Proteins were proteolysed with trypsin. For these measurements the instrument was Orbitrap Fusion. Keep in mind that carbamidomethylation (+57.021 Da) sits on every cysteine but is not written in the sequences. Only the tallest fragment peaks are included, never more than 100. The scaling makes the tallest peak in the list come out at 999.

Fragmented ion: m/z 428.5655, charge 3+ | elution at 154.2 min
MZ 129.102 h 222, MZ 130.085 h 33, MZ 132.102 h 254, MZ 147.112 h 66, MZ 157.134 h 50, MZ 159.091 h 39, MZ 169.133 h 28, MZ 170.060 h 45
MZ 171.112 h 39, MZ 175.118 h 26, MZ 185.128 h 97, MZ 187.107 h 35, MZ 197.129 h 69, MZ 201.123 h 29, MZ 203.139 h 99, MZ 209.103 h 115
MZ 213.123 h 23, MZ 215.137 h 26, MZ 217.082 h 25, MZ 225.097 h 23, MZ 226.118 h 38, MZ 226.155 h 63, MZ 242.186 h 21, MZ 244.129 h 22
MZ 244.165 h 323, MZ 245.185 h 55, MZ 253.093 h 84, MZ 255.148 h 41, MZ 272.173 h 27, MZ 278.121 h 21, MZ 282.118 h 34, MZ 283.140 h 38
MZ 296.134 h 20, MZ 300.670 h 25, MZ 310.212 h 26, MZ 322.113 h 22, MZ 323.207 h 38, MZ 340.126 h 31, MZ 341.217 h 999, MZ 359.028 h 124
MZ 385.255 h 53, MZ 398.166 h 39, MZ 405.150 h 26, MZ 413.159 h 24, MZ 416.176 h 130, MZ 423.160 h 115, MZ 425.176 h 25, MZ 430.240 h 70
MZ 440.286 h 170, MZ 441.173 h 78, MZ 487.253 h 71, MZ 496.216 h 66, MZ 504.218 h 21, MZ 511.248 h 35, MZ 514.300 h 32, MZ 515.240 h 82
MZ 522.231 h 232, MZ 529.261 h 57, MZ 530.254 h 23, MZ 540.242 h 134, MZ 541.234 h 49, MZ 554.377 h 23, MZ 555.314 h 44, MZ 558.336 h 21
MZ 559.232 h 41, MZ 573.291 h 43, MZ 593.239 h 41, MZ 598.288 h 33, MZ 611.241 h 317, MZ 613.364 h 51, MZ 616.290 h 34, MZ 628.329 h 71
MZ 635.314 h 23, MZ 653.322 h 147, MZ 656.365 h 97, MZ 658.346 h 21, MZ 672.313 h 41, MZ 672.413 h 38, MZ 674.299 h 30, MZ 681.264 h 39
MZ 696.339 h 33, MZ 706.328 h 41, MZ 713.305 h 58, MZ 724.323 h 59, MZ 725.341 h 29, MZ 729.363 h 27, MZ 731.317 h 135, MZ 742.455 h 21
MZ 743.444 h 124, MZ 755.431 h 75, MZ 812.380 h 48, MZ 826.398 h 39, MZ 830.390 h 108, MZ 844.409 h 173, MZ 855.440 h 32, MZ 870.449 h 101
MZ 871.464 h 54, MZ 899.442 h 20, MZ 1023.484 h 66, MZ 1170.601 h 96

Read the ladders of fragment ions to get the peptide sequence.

The precursor ion at m/z 428.5655 carries charge 3+, so its neutral mass is 1282.675 Da.

y ladder from the C-terminus, baseline water + proton = 19.018:
y1 147.112: +128.094 = K
y2 244.165: +97.053 = P
y3 341.217: +97.052 = P
y4 440.286: +99.069 = V
y5 555.314: +115.028 = D
y6 656.365: +101.051 = T
y7 755.431: +99.066 = V
y8 870.449: +115.018 = D
y ion 1170.601: +300.152 = a stretch of undetermined residues
Gap from the last y ion to MH+: 113.08 = L/I

b-ion series, N-terminus onward, starting at 1.007 (a proton):
b2 171.112: +170.105 = tentatively A + V, or G + L/I, order unknown
b ion 529.261: +358.149 = a stretch of undetermined residues
b ion 628.329: +99.068 = V
b ion 844.409: +216.080 = tentatively D + T, or E + S, order unknown

b 171.112 plus y 1170.601 differs from the neutral mass plus two protons by 57.02 = G
b 171.112 plus y 870.449 differs from the neutral mass plus two protons by 243.13 = tentatively D + K, or R + S, order unknown

Result: LG{243.13}DVTDVPPK, incomplete where a mass is shown. Any L could be I.

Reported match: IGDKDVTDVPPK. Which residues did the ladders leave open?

Gap 243.13 -> DK (243.122)
Total: 1282.677 Da calculated, 1282.675 Da from the precursor.

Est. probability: 99%
Ions assigned: 147.11 [y1]; 244.17 [y2]; 341.22 [y3]; 440.29 [y4]; 555.31 [y5]; 656.37 [y6]; 755.43 [y7]; 870.45 [y8]; 1170.60 [y11]; 171.11 [b2]; 529.26 [b5]; 628.33 [b6]; 844.41 [b8]; 129.10 [y1-H2O]; 130.09 [y1-NH3]; 226.16 [y2-H2O]; 323.21 [y3-H2O]; 511.25 [b5-H2O]; 826.40 [b8-H2O]; 416.18 [internal-GDKD]